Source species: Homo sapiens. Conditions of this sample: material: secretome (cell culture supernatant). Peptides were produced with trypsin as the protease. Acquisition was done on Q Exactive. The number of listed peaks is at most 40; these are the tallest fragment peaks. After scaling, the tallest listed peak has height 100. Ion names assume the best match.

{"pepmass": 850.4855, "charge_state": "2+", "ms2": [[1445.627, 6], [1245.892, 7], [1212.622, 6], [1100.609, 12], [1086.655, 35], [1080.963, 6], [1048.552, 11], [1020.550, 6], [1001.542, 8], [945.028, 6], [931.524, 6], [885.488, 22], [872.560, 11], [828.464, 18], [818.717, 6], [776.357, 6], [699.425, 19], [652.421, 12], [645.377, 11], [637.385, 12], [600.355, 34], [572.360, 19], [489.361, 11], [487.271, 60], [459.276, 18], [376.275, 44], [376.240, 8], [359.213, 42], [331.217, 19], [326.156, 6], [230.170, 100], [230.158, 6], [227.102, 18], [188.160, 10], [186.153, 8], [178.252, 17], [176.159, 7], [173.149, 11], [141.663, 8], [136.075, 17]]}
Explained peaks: 230.170 [whole tag]; 487.271 [b2]; 376.275 [y1]; 359.213 [b1]; 600.355 [b3]; 885.488 [b6]; 699.425 [b4]; 331.217 [a1]; 572.360 [a3]; 459.276 [a2]; 828.464 [b5]; 136.075 [imm(Y)]; 1100.609 [y7]; 652.421 [y3]; 1048.552 [b7]; 489.361 [y2]; 1001.542 [y6]; 1020.550 [a7]
Proposed sequence: [TMT6plex]-EQIVEGYYLK[TMT6plex] 99%
Calculated monoisotopic mass: 1698.9598 Da
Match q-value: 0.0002
Precursor neutral mass: 1698.956 Da
Order taken from the database: none